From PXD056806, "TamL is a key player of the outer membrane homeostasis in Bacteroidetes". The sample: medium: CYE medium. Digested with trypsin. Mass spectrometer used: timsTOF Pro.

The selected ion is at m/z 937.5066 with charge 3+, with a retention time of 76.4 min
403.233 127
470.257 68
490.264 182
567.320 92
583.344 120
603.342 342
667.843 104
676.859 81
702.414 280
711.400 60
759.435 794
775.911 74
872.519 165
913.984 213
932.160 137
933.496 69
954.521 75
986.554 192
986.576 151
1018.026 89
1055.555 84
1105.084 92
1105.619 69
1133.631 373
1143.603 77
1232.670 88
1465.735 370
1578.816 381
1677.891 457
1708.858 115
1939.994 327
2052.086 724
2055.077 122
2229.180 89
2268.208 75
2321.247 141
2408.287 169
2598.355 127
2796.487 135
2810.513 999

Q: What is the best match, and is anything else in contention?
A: LVGEALQKDPNNADLVFNLGVLSANAK (prob. 0.99)

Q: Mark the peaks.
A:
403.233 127 y4
470.257 68 b5
490.264 182 y5
567.320 92 y11 2+
583.344 120 b6
603.342 342 y6
667.843 104 unassigned
676.859 81 unassigned
702.414 280 y7
711.400 60 b7
759.435 794 y8
775.911 74 unassigned
872.519 165 y9
913.984 213 unassigned
932.160 137 unassigned
933.496 69 unassigned
954.521 75 b9
986.554 192 y10
986.576 151 unassigned
1018.026 89 b19-NH3 2+
1055.555 84 unassigned
1105.084 92 unassigned
1105.619 69 unassigned
1133.631 373 y11
1143.603 77 unassigned
1232.670 88 unassigned
1465.735 370 b14
1578.816 381 b15
1677.891 457 b16
1708.858 115 unassigned
1939.994 327 unassigned
2052.086 724 b19
2055.077 122 unassigned
2229.180 89 unassigned
2268.208 75 unassigned
2321.247 141 b22
2408.287 169 b23
2598.355 127 y25
2796.487 135 unassigned
2810.513 999 p

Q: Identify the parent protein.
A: Tetratricopeptide TPR_2 repeat protein (Fjoh_2585, A5FGQ1), residues 287 to 313.

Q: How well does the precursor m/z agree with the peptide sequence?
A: The m/z calculates to 937.5064, so the error is +0.2 ppm.

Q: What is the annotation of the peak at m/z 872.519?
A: The ion y9 accounts for m/z 872.519: the last 9 residues (LGVLSANAK), charge 1+.

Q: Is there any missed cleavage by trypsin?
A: The count is 1, after K8.